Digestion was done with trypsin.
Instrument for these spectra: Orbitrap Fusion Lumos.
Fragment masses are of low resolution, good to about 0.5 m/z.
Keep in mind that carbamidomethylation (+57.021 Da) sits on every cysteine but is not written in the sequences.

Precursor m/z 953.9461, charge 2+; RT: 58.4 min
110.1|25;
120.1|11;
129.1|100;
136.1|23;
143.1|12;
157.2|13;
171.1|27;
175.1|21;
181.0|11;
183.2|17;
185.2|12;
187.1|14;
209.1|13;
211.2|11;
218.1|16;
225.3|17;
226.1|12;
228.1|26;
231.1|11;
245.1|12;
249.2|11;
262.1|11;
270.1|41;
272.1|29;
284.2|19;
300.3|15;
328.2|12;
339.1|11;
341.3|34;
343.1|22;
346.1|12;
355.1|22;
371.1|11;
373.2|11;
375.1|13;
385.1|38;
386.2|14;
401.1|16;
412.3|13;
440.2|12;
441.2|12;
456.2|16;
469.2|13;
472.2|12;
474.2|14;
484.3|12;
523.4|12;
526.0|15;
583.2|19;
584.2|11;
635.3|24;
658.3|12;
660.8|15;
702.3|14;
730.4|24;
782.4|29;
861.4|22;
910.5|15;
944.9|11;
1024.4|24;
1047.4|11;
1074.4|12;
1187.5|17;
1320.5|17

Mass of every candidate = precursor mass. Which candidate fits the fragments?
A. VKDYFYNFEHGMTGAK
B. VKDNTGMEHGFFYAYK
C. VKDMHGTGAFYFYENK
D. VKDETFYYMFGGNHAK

Candidate D.

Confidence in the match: very high
Fragment matches: 110.1 is H immonium, 120.1 is F immonium, 129.1 is y1-H2O+, 136.1 is Y immonium, 211.2 is b2-NH3+, 218.1 is y2+, 228.1 is b2+, 343.1 is b3+, 355.1 is y3+, 469.2 is y4+, 472.2 is b4+, 583.2 is y6+, 702.3 is b6-H2O+, 730.4 is y7+, 861.4 is y8+, 944.9 is parent-H2O++, 1024.4 is y9+, 1187.5 is y10+